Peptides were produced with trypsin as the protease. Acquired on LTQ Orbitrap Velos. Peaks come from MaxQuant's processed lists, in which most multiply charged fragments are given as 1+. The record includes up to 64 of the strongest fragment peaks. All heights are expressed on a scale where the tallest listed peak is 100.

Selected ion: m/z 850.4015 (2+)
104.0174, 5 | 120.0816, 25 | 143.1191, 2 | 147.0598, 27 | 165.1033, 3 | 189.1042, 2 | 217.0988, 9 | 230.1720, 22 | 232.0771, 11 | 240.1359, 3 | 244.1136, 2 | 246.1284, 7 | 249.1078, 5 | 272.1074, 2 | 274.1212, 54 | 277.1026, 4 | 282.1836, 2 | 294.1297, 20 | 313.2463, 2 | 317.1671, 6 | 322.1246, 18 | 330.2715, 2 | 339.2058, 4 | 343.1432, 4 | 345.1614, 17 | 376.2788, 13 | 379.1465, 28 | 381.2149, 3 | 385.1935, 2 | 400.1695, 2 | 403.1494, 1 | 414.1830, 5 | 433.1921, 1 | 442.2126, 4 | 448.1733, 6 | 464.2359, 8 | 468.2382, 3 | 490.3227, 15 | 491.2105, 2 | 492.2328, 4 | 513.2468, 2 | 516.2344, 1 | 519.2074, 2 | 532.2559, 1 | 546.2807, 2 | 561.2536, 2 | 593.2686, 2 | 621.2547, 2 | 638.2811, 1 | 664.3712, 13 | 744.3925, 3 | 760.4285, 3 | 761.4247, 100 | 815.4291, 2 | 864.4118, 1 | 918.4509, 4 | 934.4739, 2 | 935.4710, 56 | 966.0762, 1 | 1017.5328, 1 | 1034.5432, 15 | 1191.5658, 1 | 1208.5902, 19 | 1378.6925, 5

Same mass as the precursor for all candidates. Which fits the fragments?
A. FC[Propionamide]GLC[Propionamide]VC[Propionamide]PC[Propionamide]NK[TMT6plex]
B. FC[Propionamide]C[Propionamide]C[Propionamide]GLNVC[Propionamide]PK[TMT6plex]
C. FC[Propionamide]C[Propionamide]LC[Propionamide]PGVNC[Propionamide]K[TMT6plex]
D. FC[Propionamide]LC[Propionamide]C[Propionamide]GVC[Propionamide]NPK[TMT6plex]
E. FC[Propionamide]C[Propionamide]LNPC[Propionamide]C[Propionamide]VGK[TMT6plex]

The answer is FC[Propionamide]GLC[Propionamide]VC[Propionamide]PC[Propionamide]NK[TMT6plex], option A.

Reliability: 99%
Interpreted peaks:
mz,ion
761.42,y4
935.47,y5
379.15,b3
120.08,imm. F
230.17,tag ion
294.13,a2
1208.59,y7
322.12,b2
345.16,internal C[Propionamide]GL
490.32,y2
1034.54,y6
376.28,y1
664.37,y3
232.08,internal C[Propionamide]G
464.24,a4
448.17,internal C[Propionamide]VC[Propionamide]
1378.69,y9
492.23,b4
918.45,y5-NH3
468.24,y5²⁺
744.39,y4-NH3
272.11,internal C[Propionamide]P
244.11,internal C[Propionamide]P-CO
519.21,internal C[Propionamide]GLC[Propionamide]
561.25,internal LC[Propionamide]VC[Propionamide]
1191.57,y7-NH3